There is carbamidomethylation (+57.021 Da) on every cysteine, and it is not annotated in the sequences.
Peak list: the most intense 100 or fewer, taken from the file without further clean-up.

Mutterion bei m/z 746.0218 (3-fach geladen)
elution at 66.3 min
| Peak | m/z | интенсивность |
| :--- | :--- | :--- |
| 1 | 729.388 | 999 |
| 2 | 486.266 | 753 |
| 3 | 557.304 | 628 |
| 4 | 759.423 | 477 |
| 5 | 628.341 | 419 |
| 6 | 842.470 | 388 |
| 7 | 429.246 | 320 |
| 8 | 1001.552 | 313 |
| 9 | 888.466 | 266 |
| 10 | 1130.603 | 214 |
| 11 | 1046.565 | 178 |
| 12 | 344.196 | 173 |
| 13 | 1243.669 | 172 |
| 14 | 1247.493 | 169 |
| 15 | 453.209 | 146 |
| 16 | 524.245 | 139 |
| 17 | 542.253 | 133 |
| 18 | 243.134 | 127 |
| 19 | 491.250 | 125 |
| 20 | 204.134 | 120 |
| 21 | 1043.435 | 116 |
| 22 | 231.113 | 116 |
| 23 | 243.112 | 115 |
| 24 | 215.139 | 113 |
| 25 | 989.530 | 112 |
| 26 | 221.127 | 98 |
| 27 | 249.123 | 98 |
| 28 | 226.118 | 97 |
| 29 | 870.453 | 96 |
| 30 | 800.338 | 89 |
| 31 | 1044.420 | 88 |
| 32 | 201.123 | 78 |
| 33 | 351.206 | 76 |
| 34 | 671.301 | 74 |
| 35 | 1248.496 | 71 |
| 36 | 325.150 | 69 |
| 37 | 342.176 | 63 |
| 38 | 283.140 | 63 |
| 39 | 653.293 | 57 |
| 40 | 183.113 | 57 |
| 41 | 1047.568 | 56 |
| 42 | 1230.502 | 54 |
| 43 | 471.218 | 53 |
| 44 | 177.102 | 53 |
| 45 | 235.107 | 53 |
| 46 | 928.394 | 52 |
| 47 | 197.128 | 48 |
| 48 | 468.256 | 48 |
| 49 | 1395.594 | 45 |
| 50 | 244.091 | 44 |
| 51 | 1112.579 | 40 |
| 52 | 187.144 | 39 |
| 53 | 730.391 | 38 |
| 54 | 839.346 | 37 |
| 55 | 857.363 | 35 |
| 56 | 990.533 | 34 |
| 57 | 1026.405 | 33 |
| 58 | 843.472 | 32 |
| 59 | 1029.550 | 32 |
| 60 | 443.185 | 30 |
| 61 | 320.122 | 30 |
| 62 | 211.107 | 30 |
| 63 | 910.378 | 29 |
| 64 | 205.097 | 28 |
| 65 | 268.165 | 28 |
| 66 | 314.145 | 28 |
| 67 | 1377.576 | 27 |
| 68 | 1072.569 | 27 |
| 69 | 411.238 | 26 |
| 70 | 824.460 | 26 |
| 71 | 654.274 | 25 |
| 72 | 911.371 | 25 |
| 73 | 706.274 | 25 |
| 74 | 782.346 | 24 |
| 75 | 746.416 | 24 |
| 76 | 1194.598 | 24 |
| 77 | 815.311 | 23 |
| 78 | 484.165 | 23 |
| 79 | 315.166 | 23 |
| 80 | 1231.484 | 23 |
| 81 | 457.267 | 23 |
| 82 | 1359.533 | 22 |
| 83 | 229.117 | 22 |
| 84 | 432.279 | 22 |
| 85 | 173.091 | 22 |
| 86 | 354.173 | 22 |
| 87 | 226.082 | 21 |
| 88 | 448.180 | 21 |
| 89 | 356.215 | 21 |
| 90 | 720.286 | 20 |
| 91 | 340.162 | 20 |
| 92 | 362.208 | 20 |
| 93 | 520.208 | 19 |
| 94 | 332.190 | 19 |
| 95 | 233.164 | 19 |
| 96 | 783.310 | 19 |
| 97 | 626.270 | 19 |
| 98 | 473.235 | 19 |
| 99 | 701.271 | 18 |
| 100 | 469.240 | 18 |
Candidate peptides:
  EVNQAEEGADFGFLTAAGPQGK (secure, 99%)
Molecular formula: C97H146N26O35
Precursor mass error: -0.4 ppm
Matched intensity: 66%
Protein: Dihydroxy-acid dehydratase (SMACR_12831, A0A8S9A3T0)
Residues: 656-677
Protein's organism: Sordaria macrospora
Measured neutral mass: 2235.044 Da
Assigned peaks: y2 204.13, y3 332.19, y4 429.25, y5 486.27, y6 557.30, y7 628.34, y8 729.39, y9 842.47, y10 989.53, y11 1046.57, b2 229.12, b4 471.22, b5 542.25, b6 671.30, b7 800.34, b8 857.36, b9 928.39, b10 1043.44, b12 1247.49, y5-NH3 469.24, y9-H2O 824.46, y11-NH3 1029.55, b2-H2O 211.11, b3-H2O 325.15, b4-H2O 453.21, b5-H2O 524.25, b6-H2O 653.29, b6-NH3 654.27, b7-H2O 782.35, b7-NH3 783.31, b8-H2O 839.35, b9-H2O 910.38, b10-NH3 1026.41, b12-NH3 1230.50, b13-NH3 1377.58, a2 201.12, a3 315.17, int. TA 173.09, int. FG-CO 177.10, int. LT-CO 187.14, int. LT-H2O 197.13, int. FG 205.10, int. LT 215.14, int. PQ 226.12, int. GAD 244.09, int. GPQ 283.14, int. NQA 314.15, int. DFG 320.12, int. GPQG 340.16, int. VNQ 342.18, int. NQAE 443.19, y8 isotope 730.39, y9 isotope 843.47, y10 isotope 990.53, y11 isotope 1047.57, b12 isotope 1248.50
Probable co-eluting peptide: FTLEIEPTETIAK, charge 2, m/z 746.40; its peaks: b2 249.12, b3 362.21, y4 432.28, b4 491.25, y7 759.42, y8 888.47, y9 1001.55, y11 1243.67

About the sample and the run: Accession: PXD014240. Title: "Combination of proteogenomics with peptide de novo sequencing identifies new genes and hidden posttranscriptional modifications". Material from Sordaria macrospora was analysed. The sample: strain: R19027 (wild type); genotype: wild type; genome: PRJNA391581; material: mycelium; time: 7 days; medium: BMM liquid medium; method: trypsin digestion, pH 8. The digesting enzyme was trypsin.